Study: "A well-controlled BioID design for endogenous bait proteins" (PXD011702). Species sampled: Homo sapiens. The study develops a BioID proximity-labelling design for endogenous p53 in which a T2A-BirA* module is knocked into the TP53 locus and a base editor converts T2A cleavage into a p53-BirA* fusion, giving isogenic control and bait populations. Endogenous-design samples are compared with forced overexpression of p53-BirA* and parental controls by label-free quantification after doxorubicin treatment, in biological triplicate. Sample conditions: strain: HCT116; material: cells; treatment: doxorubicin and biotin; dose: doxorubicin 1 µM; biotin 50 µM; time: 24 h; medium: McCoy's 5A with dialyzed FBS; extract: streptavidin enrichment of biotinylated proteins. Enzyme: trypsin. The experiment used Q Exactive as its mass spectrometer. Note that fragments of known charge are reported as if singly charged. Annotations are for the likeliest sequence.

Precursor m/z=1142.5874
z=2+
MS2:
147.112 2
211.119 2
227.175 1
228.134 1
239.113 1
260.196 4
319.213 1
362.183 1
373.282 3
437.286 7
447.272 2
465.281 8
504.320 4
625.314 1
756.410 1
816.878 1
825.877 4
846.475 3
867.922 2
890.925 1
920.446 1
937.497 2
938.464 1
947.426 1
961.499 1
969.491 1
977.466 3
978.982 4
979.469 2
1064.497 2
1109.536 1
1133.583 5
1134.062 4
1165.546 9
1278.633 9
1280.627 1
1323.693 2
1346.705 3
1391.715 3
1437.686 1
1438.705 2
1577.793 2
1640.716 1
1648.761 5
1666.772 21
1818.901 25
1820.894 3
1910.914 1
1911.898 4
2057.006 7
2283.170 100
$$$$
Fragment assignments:
y1 +K: 147.112
y2 +I: 260.196
y3 +L: 373.282
y4 +M: 504.320
y7 +NDI: 846.475
y8 +D: 961.499
y12: 1346.705
y16: 1818.901
y18 +TH: 2057.006
b2 +II: 227.175
b4 +TH: 465.281
b8: 937.497
b13: 1437.686
b15 +ND: 1666.772
b17 +IM: 1910.914
y17-H2O++: 969.491
b4-H2O: 447.272
b8-NH3: 920.446
b9-NH3: 977.466
b15-H2O: 1648.761
b17-NH3++: 947.426
a4: 437.286
precursor-NH3++: 1133.583
precursor: 2283.170
Match: IITHPNFNGNTLDNDIMLIK with an M+1 precursor
Estimated confidence: probable
PTMs: none
Formula: C101H163N27O31S
Calculated mass: 2282.1729 Da
Intensity explained: 76%
Bond coverage: 10 of 19
Stretches of unproven order: T3-H4, P5-N8, G9-L12, N14-D15